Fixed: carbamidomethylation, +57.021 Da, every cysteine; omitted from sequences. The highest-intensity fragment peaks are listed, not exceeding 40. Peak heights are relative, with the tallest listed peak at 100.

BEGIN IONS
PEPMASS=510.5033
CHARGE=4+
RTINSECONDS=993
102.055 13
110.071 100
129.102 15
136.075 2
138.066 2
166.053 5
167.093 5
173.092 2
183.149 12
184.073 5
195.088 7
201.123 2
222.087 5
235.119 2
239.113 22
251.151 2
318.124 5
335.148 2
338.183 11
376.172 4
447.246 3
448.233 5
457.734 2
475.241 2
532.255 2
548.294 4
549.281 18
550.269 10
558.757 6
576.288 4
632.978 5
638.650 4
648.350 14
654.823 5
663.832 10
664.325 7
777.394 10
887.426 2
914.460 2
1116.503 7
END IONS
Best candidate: THVTHHPISDHEVTLRC
Conf.: 99%
Modified residues: only the fixed ones
Elemental formula: C86H135N29O27S
Monoisotopic mass: 2037.9803 Da
Error: +1.9 ppm
Share of listed intensity explained: 73%
Cleavages seen: 11 of 16
Observed mass: 2037.984 Da
Peak labels:
* 335.148 = y2
* 448.233 = y3
* 549.281 = y4
* 648.350 = y5
* 777.394 = y6
* 914.460 = y7
* 457.734 = y7 2+
* 1116.503 = y9
* 558.757 = y9 2+
* 663.832 = y11 2+
* 239.113 = b2
* 338.183 = b3
* 576.288 = b5
* 318.124 = y2-NH3
* 532.255 = y4-NH3
* 654.823 = y11-H2O 2+
* 548.294 = a5
* 201.123 = int VT
* 235.119 = int HP
* 376.172 = int THH
* 475.241 = int HVTH
* 102.055 = E immonium
* 110.071 = H immonium

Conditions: The sample was obtained from Homo sapiens. Frag. method: HCD.